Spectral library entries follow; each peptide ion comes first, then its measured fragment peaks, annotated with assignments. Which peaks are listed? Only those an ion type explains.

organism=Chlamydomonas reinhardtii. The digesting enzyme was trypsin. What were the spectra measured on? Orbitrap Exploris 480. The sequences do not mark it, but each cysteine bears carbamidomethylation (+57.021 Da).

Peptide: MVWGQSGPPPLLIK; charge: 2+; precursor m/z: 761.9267
159.092; 100 = Imm-W / 203.122; 48 = a2+ / 231.116; 19 = b2+ / 260.197; 47 = y2+ / 372.167; 20 = int. WGQ / 373.282; 29 = y3+ / 474.218; 20 = b4+ / 583.420; 16 = y5+
680.473; 24 = y6+ / 777.525; 62 = y7+ / 834.546; 63 = y8+ / 921.578; 64 = y9+ / 1106.661; 54 = y11+ / 1292.737; 21 = y12+
Confidence: 99%

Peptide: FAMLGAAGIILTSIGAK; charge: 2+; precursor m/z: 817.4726
171.114; 5 = int. LG / 191.118; 20 = a2+ / 217.138; 14 = int. ML-CO / 219.113; 59 = b2+ / 242.151; 7 = int. LGA / 245.132; 7 = int. ML / 275.172; 13 = y3+ / 302.154; 6 = int. MLG
313.188; 4 = int. LGAA / 316.169; 6 = int. AML / 350.154; 45 = b3+ / 373.191; 5 = int. AMLG / 388.256; 8 = y4+ / 435.244; 8 = a4+ / 463.239; 7 = b4+ / 475.288; 16 = y5+
563.304; 5 = a6+ / 576.336; 22 = y6+ / 591.296; 10 = b6+ / 662.337; 5 = b7+ / 689.422; 24 = y7+ / 802.505; 42 = y8+ / 915.591; 12 = y9+ / 972.611; 72 = y10+
1043.648; 54 = y11+ / 1114.686; 23 = y12+ / 1171.707; 100 = y13+ / 1284.789; 21 = y14+ / 1415.835; 5 = y15+
Confidence: 99%